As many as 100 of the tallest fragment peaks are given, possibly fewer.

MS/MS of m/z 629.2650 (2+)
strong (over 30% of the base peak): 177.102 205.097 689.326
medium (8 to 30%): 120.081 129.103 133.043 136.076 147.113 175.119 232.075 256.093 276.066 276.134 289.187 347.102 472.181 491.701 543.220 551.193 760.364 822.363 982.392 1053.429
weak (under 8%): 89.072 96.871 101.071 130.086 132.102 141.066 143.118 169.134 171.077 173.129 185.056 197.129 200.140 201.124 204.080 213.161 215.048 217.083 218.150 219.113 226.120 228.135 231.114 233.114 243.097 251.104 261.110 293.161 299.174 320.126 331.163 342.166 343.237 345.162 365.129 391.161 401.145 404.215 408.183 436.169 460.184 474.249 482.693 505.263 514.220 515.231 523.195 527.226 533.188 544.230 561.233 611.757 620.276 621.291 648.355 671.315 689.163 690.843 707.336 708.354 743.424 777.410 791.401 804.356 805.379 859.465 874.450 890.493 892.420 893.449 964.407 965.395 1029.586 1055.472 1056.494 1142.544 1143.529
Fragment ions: 689.33 is y6-18; 177.10 is a2; 205.10 is b2; 120.08 is imm F; 276.13 is b3; 347.10 is int AC[Carbamidomethyl]D; 822.36 is y7; 1053.43 is y9; 982.39 is y8; 276.07 is int C[Carbamidomethyl]D; 133.04 is imm C(cam); 232.08 is int AC[Carbamidomethyl]; 129.10 is y1-18; 147.11 is y1; 551.19 is b5; 289.19 is y3; 491.70 is y8^2; 505.26 is y5; 404.22 is y4; 707.34 is y6; 218.15 is y2; 201.12 is y2-17; 204.08 is int AC[Carbamidomethyl]-28; 130.09 is y1-17; 804.36 is y7-18; 345.16 is y6-18^2; 200.14 is y2-18; 523.20 is a5; 482.69 is y8-18^2; 533.19 is b5-18; 436.17 is b4; 217.08 is int TD; 219.11 is int FA
Best match: GFAC[Carbamidomethyl]DW[Oxidation]TDAAK
Confidence: fairly confident
Mods: carbamidomethylation on C4 and oxidation on W6
Chemical formula: C54H76N14O19S
Monoisotopic mass: 1256.5132 Da
Precursor error: +1.8 ppm
Matched intensity: 68%
Cleavages seen: 9 of 10
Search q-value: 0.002

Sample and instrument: The sample: organism: Synechococcus; treatment: cyanophage infection. Digestion enzyme: trypsin. The measurements used Q Exactive as the mass spectrometer and HCD for fragmentation.